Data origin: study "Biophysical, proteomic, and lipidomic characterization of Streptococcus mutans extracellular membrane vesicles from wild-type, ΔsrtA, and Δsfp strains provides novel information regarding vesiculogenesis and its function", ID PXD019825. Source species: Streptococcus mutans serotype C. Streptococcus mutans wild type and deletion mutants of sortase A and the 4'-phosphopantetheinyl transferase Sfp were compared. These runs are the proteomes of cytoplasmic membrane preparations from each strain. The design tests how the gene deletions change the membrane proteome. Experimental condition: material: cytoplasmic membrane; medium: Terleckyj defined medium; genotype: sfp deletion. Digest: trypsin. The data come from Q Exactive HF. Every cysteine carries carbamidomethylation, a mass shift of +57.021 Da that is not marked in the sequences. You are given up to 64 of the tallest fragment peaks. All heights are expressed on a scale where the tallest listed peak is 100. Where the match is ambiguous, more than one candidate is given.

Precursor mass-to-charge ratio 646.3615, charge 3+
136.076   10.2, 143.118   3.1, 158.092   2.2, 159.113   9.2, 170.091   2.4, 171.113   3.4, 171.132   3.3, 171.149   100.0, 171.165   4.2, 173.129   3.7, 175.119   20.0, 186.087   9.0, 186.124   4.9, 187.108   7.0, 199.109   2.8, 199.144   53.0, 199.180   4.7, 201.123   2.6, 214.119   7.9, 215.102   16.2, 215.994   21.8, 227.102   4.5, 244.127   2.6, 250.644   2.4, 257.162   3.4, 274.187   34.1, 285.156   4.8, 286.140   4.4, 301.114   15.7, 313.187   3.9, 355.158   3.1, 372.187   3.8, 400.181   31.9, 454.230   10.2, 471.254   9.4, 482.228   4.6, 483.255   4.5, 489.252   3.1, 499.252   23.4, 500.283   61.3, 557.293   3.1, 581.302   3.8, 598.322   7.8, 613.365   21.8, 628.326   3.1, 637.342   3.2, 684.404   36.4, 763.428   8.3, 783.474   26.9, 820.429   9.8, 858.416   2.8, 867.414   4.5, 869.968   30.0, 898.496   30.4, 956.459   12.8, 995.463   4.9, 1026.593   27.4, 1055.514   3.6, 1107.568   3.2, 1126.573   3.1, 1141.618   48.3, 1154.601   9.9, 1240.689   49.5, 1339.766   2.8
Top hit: VVVDANVVDKDVALPEVR - secure
Mods: none | Cleavages seen: 13 of 17 | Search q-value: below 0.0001
Assignments:
136.076   10.2 (?), 143.118   3.1 (int VA-CO), 158.092   2.2 (y1-NH3), 159.113   9.2 (?), 170.091   2.4 (?), 171.113   3.4 (int VA), 171.132   3.3 (?), 171.149   100.0 (a2), 171.165   4.2 (?), 173.129   3.7 (?), 175.119   20.0 (y1), 186.087   9.0 (int AN), 186.124   4.9 (int NV-CO), 187.108   7.0 (int VD-CO), 199.109   2.8 (int PE-CO), 199.144   53.0 (b2), 199.180   4.7 (?), 201.123   2.6 (?), 214.119   7.9 (int NV), 215.102   16.2 (int VD), 215.994   21.8 (?), 227.102   4.5 (int PE), 244.127   2.6 (int DK), 250.644   2.4 (y4++), 257.162   3.4 (y2-NH3), 274.187   34.1 (y2), 285.156   4.8 (int ANV), 286.140   4.4 (int VDA), 301.114   15.7 (int DAN), 313.187   3.9 (int NVV), 355.158   3.1 (?), 372.187   3.8 (?), 400.181   31.9 (int VDAN), 454.230   10.2 (?), 471.254   9.4 (?), 482.228   4.6 (?), 483.255   4.5 (y4-NH3), 489.252   3.1 (?), 499.252   23.4 (?), 500.283   61.3 (y4), 557.293   3.1 (?), 581.302   3.8 (?), 598.322   7.8 (b6), 613.365   21.8 (y5), 628.326   3.1 (?), 637.342   3.2 (?), 684.404   36.4 (y6), 763.428   8.3 (?), 783.474   26.9 (y7), 820.429   9.8 (y15++), 858.416   2.8 (?), 867.414   4.5 (?), 869.968   30.0 (y16++), 898.496   30.4 (y8), 956.459   12.8 (?), 995.463   4.9 (?), 1026.593   27.4 (y9), 1055.514   3.6 (?), 1107.568   3.2 (?), 1126.573   3.1 (?), 1141.618   48.3 (y10), 1154.601   9.9 (b11), 1240.689   49.5 (y11), 1339.766   2.8 (y12)